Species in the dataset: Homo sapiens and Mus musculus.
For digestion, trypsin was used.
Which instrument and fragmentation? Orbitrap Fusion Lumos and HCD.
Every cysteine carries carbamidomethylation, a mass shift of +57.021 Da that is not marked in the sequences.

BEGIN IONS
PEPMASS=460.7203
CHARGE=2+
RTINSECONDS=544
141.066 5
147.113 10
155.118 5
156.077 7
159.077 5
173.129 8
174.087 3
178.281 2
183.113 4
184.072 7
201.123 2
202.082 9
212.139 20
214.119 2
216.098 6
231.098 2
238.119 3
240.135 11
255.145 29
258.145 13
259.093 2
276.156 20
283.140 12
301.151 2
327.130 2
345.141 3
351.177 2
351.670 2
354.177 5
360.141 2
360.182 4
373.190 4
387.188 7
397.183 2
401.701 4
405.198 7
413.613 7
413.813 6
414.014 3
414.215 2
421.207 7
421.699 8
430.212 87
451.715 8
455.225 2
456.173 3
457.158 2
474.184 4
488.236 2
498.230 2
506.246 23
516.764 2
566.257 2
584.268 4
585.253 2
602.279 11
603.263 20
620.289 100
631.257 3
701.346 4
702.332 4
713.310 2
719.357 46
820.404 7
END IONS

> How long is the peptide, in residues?
The peptide has 8 residues.

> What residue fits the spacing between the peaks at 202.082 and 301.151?
The residue matching the gap of 99.069 is valine (V), residue mass 99.068.

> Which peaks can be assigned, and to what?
{"147.113": "y1", "276.156": "y2", "405.198": "y3", "506.246": "y4", "620.289": "y5", "719.357": "y6", "360.182": "y6++", "820.404": "y7", "202.082": "b2", "301.151": "b3", "258.145": "y2-H2O", "387.188": "y3-H2O", "488.236": "y4-H2O", "602.279": "y5-H2O", "603.263": "y5-NH3", "701.346": "y6-H2O", "702.332": "y6-NH3", "351.177": "y6-H2O++", "351.670": "y6-NH3++", "401.701": "y7-H2O++", "184.072": "b2-H2O", "283.140": "b3-H2O", "397.183": "b4-H2O", "498.230": "b5-H2O", "174.087": "a2", "451.715": "prec-H2O++", "173.129": "int. TV-CO", "183.113": "int. TV-H2O", "201.123": "int. TV", "214.119": "int. VN", "216.098": "int. NT", "231.098": "int. TE", "259.093": "int. EE", "327.130": "int. NTE-H2O", "345.141": "int. NTE", "360.141": "int. TEE", "474.184": "int. NTEE"}

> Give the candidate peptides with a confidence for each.
(carb)-GTVNTEEK (prob. 85%); something unlisted (prob. 15%)

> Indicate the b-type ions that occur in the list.
b2 and b3.

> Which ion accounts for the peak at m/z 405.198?
It is y3 at m/z 405.198: the last 3 residues (EEK), charge 1+.

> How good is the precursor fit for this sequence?
The mass error is +1.5 ppm, as the calculated m/z is 460.7196.

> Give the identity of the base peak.
The identity of the m/z 620.289 peak is y5: the last 5 residues (NTEEK), charge 1+.